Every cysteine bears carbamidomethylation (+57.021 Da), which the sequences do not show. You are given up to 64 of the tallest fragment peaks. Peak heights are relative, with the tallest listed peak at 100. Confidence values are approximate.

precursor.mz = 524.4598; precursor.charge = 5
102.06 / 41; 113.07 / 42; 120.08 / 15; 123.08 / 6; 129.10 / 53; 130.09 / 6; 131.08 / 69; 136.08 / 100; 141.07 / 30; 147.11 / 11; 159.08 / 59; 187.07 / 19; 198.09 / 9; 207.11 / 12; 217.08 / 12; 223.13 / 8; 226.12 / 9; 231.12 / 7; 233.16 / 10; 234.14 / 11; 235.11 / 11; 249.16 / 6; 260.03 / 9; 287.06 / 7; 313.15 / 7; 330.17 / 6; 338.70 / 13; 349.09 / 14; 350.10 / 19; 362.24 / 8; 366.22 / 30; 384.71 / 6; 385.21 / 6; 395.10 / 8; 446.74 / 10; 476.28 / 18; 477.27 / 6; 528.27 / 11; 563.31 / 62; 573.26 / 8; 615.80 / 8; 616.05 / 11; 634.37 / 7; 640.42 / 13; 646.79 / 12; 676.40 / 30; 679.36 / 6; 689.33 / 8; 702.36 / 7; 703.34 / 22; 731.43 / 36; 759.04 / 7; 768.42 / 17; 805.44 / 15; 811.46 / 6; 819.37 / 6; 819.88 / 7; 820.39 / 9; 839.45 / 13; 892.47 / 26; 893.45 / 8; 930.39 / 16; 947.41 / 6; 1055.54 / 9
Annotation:
ion	m/z
y1	147.11
y2	234.14
y3	362.24
y4	476.28
y5	563.31
y6	676.40
y6++	338.70
y7	805.44
y8	892.47
y8++	446.74
y9	1055.54
y9++	528.27
b2	159.08
y1-H2O	129.10
y1-NH3	130.09
b2-H2O	141.07
b3-H2O	198.09
a2	131.08
int. GE	187.07
int. SF-CO	207.11
int. ES	217.08
int. SF	235.11
E immonium	102.06
F immonium	120.08
Y immonium	136.08
Likeliest peptide: GTGEESREGGQKSFLYSELSNKSK - very likely
Calculated mass: 2617.2620 Da | Source protein: A-kinase anchor protein 4 (AKAP4, Q5JQC9) | Protein's organism: Homo sapiens | Neutral mass: 2617.263 Da

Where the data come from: The sample was taken from Homo sapiens. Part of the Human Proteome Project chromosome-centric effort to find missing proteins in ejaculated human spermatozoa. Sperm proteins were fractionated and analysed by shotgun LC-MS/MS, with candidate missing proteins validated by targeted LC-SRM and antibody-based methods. Conditions of this sample: material: ejaculated spermatozoa. Enzyme used for proteolysis: trypsin. Frag. method: HCD.